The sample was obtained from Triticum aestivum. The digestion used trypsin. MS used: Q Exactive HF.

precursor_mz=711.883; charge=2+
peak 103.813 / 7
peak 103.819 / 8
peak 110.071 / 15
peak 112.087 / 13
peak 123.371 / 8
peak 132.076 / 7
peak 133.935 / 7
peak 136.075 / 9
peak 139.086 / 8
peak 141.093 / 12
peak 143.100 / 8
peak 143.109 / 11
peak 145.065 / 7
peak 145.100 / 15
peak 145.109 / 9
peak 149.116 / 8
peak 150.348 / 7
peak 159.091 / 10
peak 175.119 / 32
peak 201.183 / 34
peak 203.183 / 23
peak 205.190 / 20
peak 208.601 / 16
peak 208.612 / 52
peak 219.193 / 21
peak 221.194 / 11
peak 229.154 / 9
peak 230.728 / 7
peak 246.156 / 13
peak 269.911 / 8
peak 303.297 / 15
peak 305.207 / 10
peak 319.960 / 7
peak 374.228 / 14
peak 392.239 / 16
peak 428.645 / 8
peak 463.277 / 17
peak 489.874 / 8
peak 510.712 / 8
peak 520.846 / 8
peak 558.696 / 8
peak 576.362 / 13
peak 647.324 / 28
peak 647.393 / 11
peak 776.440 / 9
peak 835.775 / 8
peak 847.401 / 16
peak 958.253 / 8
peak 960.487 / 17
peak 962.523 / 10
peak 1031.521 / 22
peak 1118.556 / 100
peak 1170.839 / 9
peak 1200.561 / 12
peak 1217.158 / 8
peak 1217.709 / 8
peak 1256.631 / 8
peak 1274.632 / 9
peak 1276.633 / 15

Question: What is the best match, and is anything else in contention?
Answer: [+304.2054]-SALAEWTGQR, 99%

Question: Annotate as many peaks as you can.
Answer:
y1: 175.119
y5: 647.324
y9: 1031.521
b2: 463.277
y8: 960.487
b1: 392.239
y7: 847.401
b3: 576.362
Imm-R-NH3: 112.087
b4: 647.393
b6: 962.523
Imm-W: 159.091
b5: 776.440

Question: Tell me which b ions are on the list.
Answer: b1, b2, b3, b4, b5 and b6.

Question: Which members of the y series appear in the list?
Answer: y1, y5, y7, y8 and y9.

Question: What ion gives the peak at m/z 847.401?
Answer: Ion: y7. m/z: 847.401. Corresponds to the last 7 residues (AEWTGQR), charge 1+.

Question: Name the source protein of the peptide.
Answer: Glutaredoxin domain-containing protein (LOC123045995, A0A3B6C9E7), residues 74 to 83; it is shared, with other genes numbering 4.